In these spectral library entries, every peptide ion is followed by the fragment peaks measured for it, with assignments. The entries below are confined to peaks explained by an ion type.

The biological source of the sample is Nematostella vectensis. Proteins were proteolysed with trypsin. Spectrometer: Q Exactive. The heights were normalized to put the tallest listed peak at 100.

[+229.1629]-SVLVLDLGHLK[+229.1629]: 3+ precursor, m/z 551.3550
110.071,100.0 H immonium
489.357,76.8 y2+
376.274,62.2 y1+
856.529,58.4 b6+
626.416,55.5 y3+
628.420,51.5 b4+
529.352,50.9 b3+
683.437,38.3 y4+
230.169,25.1 whole tag
1026.634,22.4 b8+
416.268,20.0 b2+
195.087,16.0 int GH
796.520,15.6 y5+
167.092,12.5 int GH-CO
741.503,12.4 b5+
308.170,9.9 int LGH
229.117,9.3 int LD
969.611,8.9 b7+
223.154,7.2 int HL-CO
317.201,6.8 b1+
251.149,6.4 int HL
911.547,5.6 y6+
600.426,4.3 a4+
1135.699,3.5 a9+
1024.631,3.4 y7+
388.274,3.4 a2+
201.122,3.4 int LD-CO
501.357,3.3 a3+
213.159,3.0 int VL
456.277,2.9 y6++
328.185,2.2 int VLD
1163.698,1.9 b9+
289.206,1.9 a1+
1123.695,1.8 y8+
398.261,1.8 b2-H2O+
185.164,1.7 int VL-CO
941.616,1.7 a7+
Estimated probability: 99%

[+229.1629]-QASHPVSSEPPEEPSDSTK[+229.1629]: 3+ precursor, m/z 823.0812
1315.653,100.0 y10+
653.354,85.7 b4+
863.464,56.7 y6+
821.480,31.7 a6+
1218.600,30.6 y9+
1152.581,29.1 b9+
230.169,28.3 whole tag
564.353,22.9 y3+
1134.568,20.4 b9-H2O+
425.241,20.2 b6++
453.197,19.6 int EPPE
936.506,19.4 b7+
516.296,18.7 b3+
1005.527,14.1 b8-H2O+
625.364,13.7 a4+
376.274,12.9 y1+
1124.586,12.9 a9+
356.144,12.1 int PEE
918.496,11.8 b7-H2O+
227.102,10.9 int EP
849.476,10.2 b6+
432.236,10.0 y6++
477.322,9.9 y2+
992.508,9.5 y7+
324.154,9.5 int EPP
429.264,9.0 b2+
635.344,8.3 b4-H2O+
1249.627,8.3 b10+
766.410,7.7 y5+
375.707,7.0 b5++
679.379,6.8 y4+
1121.548,6.4 y8+
110.071,5.7 H immonium
195.112,5.6 int PP
358.227,5.1 b1+
Estimated probability: 99%